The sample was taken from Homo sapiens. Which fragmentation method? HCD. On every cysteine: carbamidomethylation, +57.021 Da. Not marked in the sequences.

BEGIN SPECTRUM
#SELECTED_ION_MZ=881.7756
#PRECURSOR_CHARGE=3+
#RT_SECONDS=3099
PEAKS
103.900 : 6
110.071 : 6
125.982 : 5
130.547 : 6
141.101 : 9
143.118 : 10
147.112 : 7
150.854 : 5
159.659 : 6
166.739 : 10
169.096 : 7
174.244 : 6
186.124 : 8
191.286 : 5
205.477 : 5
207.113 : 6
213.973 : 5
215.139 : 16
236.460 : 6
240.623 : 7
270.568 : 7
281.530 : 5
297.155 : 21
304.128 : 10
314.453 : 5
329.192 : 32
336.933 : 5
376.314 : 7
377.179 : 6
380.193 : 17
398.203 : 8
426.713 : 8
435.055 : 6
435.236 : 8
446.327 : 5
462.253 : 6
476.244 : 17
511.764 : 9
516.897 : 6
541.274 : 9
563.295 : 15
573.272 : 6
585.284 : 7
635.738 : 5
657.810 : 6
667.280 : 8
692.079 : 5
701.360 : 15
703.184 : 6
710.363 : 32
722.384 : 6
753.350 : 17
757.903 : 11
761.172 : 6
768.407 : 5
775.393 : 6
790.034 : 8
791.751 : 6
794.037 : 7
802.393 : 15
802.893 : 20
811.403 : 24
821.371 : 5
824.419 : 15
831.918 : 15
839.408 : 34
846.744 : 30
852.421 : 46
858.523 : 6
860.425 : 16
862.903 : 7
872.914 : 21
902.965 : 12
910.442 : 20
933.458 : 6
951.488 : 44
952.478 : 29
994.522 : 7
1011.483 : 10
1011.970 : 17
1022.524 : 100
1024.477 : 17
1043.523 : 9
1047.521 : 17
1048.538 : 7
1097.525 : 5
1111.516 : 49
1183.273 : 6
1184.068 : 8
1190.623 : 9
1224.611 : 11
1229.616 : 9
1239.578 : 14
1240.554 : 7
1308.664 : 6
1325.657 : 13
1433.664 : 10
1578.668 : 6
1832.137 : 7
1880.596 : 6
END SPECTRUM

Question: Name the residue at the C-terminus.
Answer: Arginine, i.e. R.

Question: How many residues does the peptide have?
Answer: A total of 25 residues.

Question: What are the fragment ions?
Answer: y3 at 435.236; y4 at 563.295; y5 at 710.363; y6 at 839.408; y7 at 910.442; y8 at 1024.477; y9 at 1111.516; y10 at 1224.611; y11 at 1325.657; y14++ at 811.403; b8 at 753.350; b8++ at 377.179; b9 at 852.421; b9++ at 426.713; b10 at 951.488; b10++ at 476.244; b11 at 1022.524; b11++ at 511.764; b13 at 1190.623; b19++ at 902.965; y9-CH4SO at 1047.521; y14-H2O++ at 802.393; y14-NH3++ at 802.893; b15-H2O++ at 701.360; b16-H2O++ at 757.903; a9 at 824.419; a11 at 994.522; internal AP-CO at 141.101; internal AP at 169.096; internal TL at 215.139; internal PAQ at 297.155; internal PAQT at 398.203; immonium H at 110.071

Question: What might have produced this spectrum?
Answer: GVHTGDSVVVAPAQTLSNAEFQM(ox)LR [99%]